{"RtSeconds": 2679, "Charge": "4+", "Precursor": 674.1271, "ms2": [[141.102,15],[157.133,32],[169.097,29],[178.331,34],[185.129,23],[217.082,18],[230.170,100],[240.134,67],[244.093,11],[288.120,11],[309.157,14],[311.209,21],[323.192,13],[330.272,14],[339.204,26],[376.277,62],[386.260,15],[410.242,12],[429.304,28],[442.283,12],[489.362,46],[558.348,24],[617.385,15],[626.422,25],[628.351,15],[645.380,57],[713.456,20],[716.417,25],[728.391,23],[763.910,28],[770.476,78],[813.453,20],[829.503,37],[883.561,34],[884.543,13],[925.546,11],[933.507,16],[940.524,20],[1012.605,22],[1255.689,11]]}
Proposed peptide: LASEAK(+229.16)PAAVAAENEEIGSHIK(+229.16)
Confidence: confident, 99%
Mods: a TMT 6/10/11-plex tag on K6 and a TMT 6/10/11-plex tag on K22 | Intensity explained: 79% | Backbone bonds with an ion: 12 of 21 | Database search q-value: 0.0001 | Protein match: Talin-1 (TLN1, Q9Y490) | Taxon: Homo sapiens | Neutral mass: 2692.479 Da | Order taken from the database: L1-A2, S3-K6, P7-V10, A12-E13, N14-E15
Assignments: 141.102 -> int PA-CO; 157.133 -> a_2; 169.097 -> int PA; 185.129 -> b_2; 217.082 -> int SE; 230.170 -> whole tag; 240.134 -> int PAA; 244.093 -> int EN; 288.120 -> int ASE; 339.204 -> int PAAV; 376.277 -> y_1; 410.242 -> int PAAVA; 429.304 -> int AK(+229.16); 442.283 -> y_6++; 489.362 -> y_2; 558.348 -> int EAK(+229.16); 626.422 -> y_3; 628.351 -> y_9++; 645.380 -> int SEAK(+229.16); 713.456 -> y_4; 728.391 -> y_11++; 763.910 -> y_12++; 770.476 -> y_5; 829.503 -> b_6; 883.561 -> y_6; 1012.605 -> y_7; 1255.689 -> y_9

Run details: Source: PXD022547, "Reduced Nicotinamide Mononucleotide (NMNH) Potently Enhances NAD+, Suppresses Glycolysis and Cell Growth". Biological source: Homo sapiens. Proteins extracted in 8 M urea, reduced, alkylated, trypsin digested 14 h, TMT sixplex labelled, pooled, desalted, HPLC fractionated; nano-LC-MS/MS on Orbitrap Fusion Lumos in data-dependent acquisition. Proteins were proteolysed with trypsin. Mass spectrometer Orbitrap Fusion Lumos, fragmentation HCD.